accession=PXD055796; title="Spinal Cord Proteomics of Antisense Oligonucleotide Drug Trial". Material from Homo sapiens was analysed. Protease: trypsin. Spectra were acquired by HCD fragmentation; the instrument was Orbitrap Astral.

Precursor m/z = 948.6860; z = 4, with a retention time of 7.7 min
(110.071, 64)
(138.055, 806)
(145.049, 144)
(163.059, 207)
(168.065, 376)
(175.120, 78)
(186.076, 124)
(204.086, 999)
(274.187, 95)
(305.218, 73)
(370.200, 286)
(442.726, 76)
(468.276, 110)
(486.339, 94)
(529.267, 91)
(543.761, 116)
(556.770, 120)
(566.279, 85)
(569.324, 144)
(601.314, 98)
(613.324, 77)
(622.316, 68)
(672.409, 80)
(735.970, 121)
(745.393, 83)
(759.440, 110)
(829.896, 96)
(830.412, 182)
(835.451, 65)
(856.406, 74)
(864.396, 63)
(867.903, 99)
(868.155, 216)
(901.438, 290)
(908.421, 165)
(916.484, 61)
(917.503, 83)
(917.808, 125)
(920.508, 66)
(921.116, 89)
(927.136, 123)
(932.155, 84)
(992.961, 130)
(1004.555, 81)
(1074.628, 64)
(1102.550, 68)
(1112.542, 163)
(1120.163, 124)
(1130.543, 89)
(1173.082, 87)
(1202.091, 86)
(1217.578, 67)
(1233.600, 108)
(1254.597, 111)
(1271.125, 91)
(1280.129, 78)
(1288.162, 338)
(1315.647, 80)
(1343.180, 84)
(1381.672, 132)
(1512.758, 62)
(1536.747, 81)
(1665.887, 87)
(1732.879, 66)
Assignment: unknown
Observed mass: 3790.715 Da